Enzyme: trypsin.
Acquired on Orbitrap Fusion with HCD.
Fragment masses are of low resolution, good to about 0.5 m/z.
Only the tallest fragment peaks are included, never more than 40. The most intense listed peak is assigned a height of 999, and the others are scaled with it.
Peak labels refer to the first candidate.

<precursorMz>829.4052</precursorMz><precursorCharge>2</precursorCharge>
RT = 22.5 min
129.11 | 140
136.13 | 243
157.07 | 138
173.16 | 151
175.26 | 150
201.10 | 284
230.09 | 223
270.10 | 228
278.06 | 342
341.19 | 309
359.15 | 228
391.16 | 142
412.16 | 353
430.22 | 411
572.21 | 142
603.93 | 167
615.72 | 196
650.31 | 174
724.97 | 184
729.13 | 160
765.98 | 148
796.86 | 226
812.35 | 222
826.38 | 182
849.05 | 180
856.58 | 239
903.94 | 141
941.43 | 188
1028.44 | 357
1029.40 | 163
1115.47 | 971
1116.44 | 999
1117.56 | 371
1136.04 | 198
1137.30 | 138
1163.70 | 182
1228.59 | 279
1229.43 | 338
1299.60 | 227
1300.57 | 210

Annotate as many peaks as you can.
{"y1 +R": 175.26, "y7": 826.38, "y8 +D": 941.43, "y9 +S": 1028.44, "y10 +S": 1115.47, "y11 +I": 1228.59, "y12 +A": 1299.60, "y12^2+": 650.31, "b2 +SL": 201.10, "b4 +SA": 359.15, "b5 +A": 430.22, "y1-H2O": 157.07, "b3-H2O": 270.10, "b4-H2O": 341.19, "b5-H2O": 412.16, "a2": 173.16, "imm(Y)": 136.13, "y9 isotope": 1029.40, "y12 isotope": 1300.57}

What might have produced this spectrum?
* SLSAAISSDTSGDYKR, 99%

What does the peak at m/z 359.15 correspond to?
The peak at m/z 359.15 comes from b4, that is, the first 4 residues (SLSA), charge 1+.

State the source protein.
Annexin (anxa7.L, Q6DCF9), residues 497 to 512.